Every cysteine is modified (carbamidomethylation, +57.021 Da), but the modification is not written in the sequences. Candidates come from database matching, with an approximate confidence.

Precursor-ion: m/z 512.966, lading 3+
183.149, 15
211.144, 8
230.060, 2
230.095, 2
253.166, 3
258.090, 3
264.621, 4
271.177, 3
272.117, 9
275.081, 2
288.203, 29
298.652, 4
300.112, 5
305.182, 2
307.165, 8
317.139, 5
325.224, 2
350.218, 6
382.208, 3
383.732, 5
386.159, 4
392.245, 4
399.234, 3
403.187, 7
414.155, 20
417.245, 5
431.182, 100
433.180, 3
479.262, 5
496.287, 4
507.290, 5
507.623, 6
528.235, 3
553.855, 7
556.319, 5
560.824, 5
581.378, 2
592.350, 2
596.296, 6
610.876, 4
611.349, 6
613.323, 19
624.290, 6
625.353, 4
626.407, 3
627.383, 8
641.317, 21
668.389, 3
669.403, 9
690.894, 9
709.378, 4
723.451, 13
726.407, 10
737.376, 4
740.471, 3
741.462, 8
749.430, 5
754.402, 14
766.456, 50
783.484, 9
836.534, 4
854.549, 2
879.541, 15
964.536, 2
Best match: RCNPILPLRELR
Match confidence: secure
Modifications: only the fixed ones | Molecular formula: C66H117N23O17S | Calculated monoisotopic mass: 1535.8719 Da | Matched intensity: 76% | Bond coverage: 9 of 11 | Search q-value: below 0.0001 | Protein's organism: Leishmania mexicana | Neutral mass: 1535.876 Da | Order not fixed by the main ion series: P7-L8, L11-R12
Identified fragments: int PI-CO at 183.15 | int PI at 211.14 | b4++ at 264.62 | y2-NH3 at 271.18 | int CN at 275.08 | y2 at 288.20 | b2-NH3 at 300.11 | b2 at 317.14 | y6-NH3++ at 383.73 | y6++ at 392.25 | y3-H2O at 399.23 | a3 at 403.19 | b3-NH3 at 414.16 | y3 at 417.25 | b3 at 431.18 | int PLRE at 496.29 | precursor-NH3+++ at 507.29 | precursor-NH3+++ M+1 at 507.62 | b4 at 528.24 | y9++ at 553.86 | y4-NH3 at 556.32 | b9++ at 560.82 | y10++ at 610.88 | a5 at 613.32 | b5-NH3 at 624.29 | b5 at 641.32 | y5-NH3 at 669.40 | y11++ at 690.89 | a6 at 726.41 | b6-NH3 at 737.38 | b6 at 754.40 | y6-NH3 at 766.46 | y6 at 783.48 | y7-NH3 at 879.54 | b8 at 964.54

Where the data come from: Sample source (organism): Leishmania mexicana MHOM/GT/2001/U1103. Experimental condition: strain: MHOM/GT/2001/U1103 Cas9 T7; material: flagellar skeletons (axonemes) of promastigotes; genotype: parental (Cas9 T7); extract: detergent- and salt-insoluble flagellar skeleton fraction. The digestion used trypsin. The instrument in this experiment was Q Exactive; ions were fragmented by HCD.